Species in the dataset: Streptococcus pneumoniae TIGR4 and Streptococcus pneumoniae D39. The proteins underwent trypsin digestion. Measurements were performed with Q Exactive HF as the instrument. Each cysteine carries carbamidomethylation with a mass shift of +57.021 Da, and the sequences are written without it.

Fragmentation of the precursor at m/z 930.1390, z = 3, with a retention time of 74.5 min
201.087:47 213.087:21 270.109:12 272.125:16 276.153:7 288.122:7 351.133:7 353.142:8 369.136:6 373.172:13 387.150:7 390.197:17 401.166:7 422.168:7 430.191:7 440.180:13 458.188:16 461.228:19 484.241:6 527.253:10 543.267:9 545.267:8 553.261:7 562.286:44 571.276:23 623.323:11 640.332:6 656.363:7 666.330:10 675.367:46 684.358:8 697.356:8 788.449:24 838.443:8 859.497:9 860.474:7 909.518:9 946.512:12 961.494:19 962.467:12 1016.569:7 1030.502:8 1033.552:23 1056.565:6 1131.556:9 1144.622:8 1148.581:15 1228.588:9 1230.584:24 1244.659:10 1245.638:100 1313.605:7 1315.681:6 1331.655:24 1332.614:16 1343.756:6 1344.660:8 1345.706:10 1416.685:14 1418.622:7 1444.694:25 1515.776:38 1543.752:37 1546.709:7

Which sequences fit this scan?
AEAESFGIRPGDTIVPDSSAILTANEK - 0.99

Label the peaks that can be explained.
y2 (276.15), y3 (390.20), y4 (461.23), y5 (562.29), y6 (675.37), y7 (788.45), y8 (859.50), y9 (946.51), y10 (1033.55), y11 (1148.58), y12 (1245.64), y12^2 (623.32), b2 (201.09), b3 (272.13), b4 (401.17), b12 (1230.58), b14 (1444.69), b15 (1543.75), y3-17 (373.17), y5-17 (545.27), y11-17 (1131.56), y12-17 (1228.59), b13-18 (1313.61), a15 (1515.78), int PD (213.09), int PGD (270.11), int PDSS (387.15), int PDSSA (458.19), int PGDTI (484.24), int PDSSAI (571.28)

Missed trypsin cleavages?
Count: 0.

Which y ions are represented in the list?
y2, y3, y4, y5, y6, y7, y8, y9, y10, y11 and y12.